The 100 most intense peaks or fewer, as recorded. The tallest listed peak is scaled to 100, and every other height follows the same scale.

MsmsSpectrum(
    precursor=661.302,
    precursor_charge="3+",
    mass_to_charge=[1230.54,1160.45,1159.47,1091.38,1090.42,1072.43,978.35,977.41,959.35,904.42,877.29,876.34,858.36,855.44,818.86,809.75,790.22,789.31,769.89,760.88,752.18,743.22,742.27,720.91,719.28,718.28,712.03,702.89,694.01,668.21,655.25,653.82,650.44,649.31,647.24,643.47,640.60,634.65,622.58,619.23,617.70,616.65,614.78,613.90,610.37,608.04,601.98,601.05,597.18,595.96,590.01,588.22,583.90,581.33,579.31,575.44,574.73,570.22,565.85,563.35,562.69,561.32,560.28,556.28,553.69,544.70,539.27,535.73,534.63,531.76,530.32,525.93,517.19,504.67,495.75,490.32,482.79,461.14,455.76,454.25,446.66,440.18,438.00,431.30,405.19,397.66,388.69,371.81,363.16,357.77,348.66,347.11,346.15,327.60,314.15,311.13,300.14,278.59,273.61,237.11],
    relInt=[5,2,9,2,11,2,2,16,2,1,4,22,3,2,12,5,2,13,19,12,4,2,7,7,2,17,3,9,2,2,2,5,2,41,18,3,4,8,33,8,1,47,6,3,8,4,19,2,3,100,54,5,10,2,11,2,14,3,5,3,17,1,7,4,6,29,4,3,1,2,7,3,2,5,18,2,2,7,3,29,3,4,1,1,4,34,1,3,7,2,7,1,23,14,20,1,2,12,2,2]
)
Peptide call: (tmt)-SRT(ph)AS(ph)LTSAASVDGNR
ID confidence: very high
Modified residues: a TMT 6/10/11-plex tag on the N-terminus, phosphorylation on T3 and phosphorylation on S5
Cleavages seen: 11 of 15
Order taken from the database: S1-T3, G14-R16
Assignments:
m/z 278.59: b3-98^2
m/z 314.15: b4-98^2
m/z 327.60: b3^2
m/z 346.15: y3
m/z 363.16: b4^2
m/z 397.66: b5-98^2
m/z 446.66: b5^2
m/z 454.25: b6-98^2
m/z 461.14: y4
m/z 504.67: b7-98^2
m/z 553.69: b7^2
m/z 556.28: b3-98
m/z 560.28: y5
m/z 561.32: y5 M+1
m/z 583.90: b9-98^2
m/z 619.23: b10-98^2
m/z 647.24: y6
m/z 702.89: b11-18^2
m/z 718.28: y7
m/z 719.28: y7 M+1
m/z 769.89: b13-98^2
m/z 789.31: y8
m/z 790.22: y8 M+1
m/z 818.86: b13^2
m/z 855.44: b15-98^2
m/z 858.36: y9-18
m/z 876.34: y9
m/z 877.29: y9 M+1
m/z 959.35: y10-18
m/z 977.41: y10
m/z 978.35: y10 M+1
m/z 1090.42: y11
m/z 1091.38: y11 M+1
m/z 1159.47: y12-98
m/z 1160.45: y12-98 M+1
m/z 1230.54: y13-98

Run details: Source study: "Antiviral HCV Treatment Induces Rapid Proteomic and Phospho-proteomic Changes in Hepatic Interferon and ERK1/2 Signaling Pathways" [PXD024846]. Sample organism: Homo sapiens. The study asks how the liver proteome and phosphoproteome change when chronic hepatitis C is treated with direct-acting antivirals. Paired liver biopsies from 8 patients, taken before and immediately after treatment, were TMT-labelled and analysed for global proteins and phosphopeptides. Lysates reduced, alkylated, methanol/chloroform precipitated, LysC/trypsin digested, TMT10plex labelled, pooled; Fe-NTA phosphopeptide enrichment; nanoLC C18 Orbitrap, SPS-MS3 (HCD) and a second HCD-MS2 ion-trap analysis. Conditions of this sample: material: liver biopsy; clinical group: chronic hepatitis C virus infection; treatment: before and after direct-acting antiviral therapy mixed in TMT plex. Run on Orbitrap Fusion. Expect fragment mass errors of up to 0.5 m/z.